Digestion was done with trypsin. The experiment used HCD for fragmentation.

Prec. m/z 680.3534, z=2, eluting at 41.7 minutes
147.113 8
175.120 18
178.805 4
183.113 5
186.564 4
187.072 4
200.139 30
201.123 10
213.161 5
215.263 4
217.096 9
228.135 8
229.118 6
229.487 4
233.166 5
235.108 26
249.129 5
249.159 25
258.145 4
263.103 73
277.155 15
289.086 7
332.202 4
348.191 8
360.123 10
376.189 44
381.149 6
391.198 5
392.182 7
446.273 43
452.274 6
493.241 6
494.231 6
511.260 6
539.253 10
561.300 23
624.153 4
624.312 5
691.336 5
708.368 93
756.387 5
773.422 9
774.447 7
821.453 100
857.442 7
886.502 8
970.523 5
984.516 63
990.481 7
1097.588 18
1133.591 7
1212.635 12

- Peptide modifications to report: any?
  None to report.

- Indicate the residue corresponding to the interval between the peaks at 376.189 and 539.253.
  The separation is 163.064, consistent with tyrosine (Y) at residue mass 163.063.

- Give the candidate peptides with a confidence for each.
  FDLYIFDASIR
Confidence in the match: 0.99
Runners-up: none found

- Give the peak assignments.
  175.120 is y_1, 183.113 is int(SI-H2O), 187.072 is int(DA), 201.123 is int(SI), 229.118 is int(DL), 235.108 is a_2, 249.159 is int(LY-CO), 263.103 is b_2, 277.155 is int(LY), 348.191 is a_3, 376.189 is b_3, 392.182 is int(DLY), 446.273 is y_4, 511.260 is a_4, 539.253 is b_4, 561.300 is y_5, 691.336 is y_6-NH3, 708.368 is y_6, 821.453 is y_7, 984.516 is y_8, 1212.635 is y_10

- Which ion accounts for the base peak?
  That's y_7 at m/z 821.453, in other words the last 7 residues (IFDASIR), charge 1+.

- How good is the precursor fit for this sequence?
  Error +3.8 ppm vs. calculated m/z 680.3508.